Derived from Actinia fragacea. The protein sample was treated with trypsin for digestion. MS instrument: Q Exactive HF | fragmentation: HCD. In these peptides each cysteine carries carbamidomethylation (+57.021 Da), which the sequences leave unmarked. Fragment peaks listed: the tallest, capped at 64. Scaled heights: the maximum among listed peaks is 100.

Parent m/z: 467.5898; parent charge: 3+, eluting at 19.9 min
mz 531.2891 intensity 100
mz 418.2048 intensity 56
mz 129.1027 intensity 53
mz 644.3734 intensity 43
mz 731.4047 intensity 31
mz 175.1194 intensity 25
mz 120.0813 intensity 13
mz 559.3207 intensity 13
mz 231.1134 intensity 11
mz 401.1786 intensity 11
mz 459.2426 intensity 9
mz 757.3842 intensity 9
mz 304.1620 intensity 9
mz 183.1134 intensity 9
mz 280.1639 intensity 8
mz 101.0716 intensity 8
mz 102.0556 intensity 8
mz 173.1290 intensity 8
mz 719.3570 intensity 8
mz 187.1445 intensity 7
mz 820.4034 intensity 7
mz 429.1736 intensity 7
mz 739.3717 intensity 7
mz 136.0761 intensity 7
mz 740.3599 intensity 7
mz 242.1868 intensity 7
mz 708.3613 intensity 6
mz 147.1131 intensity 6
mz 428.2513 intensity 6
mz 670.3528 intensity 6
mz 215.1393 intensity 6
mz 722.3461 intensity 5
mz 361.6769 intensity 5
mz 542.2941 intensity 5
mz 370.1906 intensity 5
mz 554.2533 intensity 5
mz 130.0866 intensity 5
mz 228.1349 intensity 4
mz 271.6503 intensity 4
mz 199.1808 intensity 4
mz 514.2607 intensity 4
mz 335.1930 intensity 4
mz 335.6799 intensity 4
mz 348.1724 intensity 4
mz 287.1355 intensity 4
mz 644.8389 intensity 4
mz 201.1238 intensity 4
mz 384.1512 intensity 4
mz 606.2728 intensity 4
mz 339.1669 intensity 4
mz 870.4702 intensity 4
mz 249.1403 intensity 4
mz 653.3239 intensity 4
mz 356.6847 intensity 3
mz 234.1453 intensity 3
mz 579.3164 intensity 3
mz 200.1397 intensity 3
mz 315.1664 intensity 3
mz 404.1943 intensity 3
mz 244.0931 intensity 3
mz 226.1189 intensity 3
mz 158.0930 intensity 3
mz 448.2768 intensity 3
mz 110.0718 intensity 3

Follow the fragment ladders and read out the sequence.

Given a precursor m/z of 467.5898 and a charge of 3+, the neutral mass equals 1399.748 Da.

We read the y series from the C-terminus, starting from water plus a proton (19.018):
y1 175.1194: +156.1016 = R
y2 304.1620: +129.0426 = E
y3 418.2048: +114.0428 = N
y4 531.2891: +113.0843 = L/I
y5 644.3734: +113.0843 = L/I
y6 731.4047: +87.0313 = S
What is left from the last y ion to MH+: 669.35 = a stretch that the mass alone does not identify

The b ions, taken from the N-terminus, build up from a proton (1.007):
b2 242.1868: +241.1795 = a gap, perhaps K + L/I
b? 428.2513: +186.0645 = a gap, perhaps W, or A + D, or E + G
b? 542.2941: +114.0428 = N
b? 670.3528: +128.0587 = Q
b? 757.3842: +87.0314 = S
b? 870.4702: +113.0860 = L/I

So far the sequence reads [gap 241.1795][gap 186.0645]NQSLLNER, with masses in place of the unread parts. Each L may be isoleucine.

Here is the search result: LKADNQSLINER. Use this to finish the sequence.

Gap 241.1795 -> LK (241.179)
Gap 186.0645 -> AD (186.064)
Total: 1399.742 Da calculated, 1399.748 Da from the precursor.

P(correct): 95%
Peak annotations: 101.0716 Q immonium, 102.0556 E immonium, 158.0930 y1-17, 173.1290 internal SL-28, 175.1194 y1, 183.1134 internal SL-18, 200.1397 internal KA, 201.1238 internal SL, 228.1349 internal IN, 242.1868 b2, 244.0931 internal NE, 271.6503 b5^2, 287.1355 y2-17, 304.1620 y2, 315.1664 internal KAD, 335.6799 b6^2, 370.1906 b7-18^2, 401.1786 y3-17, 418.2048 y3, 428.2513 b4, 429.1736 internal ADNQ, 514.2607 y4-17, 531.2891 y4, 542.2941 b5, 644.3734 y5, 653.3239 b6-17, 670.3528 b6, 731.4047 y6, 739.3717 b7-18, 740.3599 b7-17, 757.3842 b7, 870.4702 b8